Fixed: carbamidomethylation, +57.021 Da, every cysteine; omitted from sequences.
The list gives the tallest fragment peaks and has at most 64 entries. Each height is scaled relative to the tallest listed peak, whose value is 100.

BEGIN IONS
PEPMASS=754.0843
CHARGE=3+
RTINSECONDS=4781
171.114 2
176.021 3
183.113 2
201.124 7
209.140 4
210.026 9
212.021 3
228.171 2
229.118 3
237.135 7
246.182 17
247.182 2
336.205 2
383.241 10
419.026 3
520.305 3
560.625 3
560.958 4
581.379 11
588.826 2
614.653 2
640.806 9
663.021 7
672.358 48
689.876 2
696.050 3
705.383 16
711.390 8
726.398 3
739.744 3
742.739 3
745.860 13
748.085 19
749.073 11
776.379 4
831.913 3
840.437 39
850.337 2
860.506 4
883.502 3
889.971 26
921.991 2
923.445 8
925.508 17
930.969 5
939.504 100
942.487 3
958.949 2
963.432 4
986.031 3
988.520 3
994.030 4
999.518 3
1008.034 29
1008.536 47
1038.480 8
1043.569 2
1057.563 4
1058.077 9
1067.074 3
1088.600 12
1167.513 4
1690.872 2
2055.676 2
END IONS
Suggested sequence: IGVITNRERHPGSFDVVHVK
Chance of being right: 0.90
Competing matches: -
Modifications: none | Chemical formula: C100H162N32O28 | Calculated mass: 2259.2236 Da | Precursor mass error: +3.3 ppm | Share of listed intensity explained: 54% | Cleavages seen: 8 of 19 | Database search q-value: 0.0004 | Order not fixed by the main ion series: I1-G2, V3-E8, H10-D15
Annotated peaks:
ion	m/z
y2	246.182
y3	383.241
y5	581.379
b2	171.114
b8	883.502
b9(2+)	520.305
b15(2+)	840.437
b16(2+)	889.971
b17(2+)	939.504
b18(2+)	1008.034
b19(2+)	1057.563
y2-H2O	228.171
b18-NH3(2+)	999.518
p-H2O(3+)	748.085
internal-VH-CO	209.140
internal-VH	237.135
internal-VVH	336.205
b18(2+) iso1	1008.536

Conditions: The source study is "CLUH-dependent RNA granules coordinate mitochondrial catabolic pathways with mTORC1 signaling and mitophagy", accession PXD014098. This one is from Mus musculus. Recorded for this sample: material: primary hepatocytes; genotype: liver-specific Cluh knockout. Proteins were cut into peptides with trypsin. Instrument: Q Exactive (fragmentation by HCD).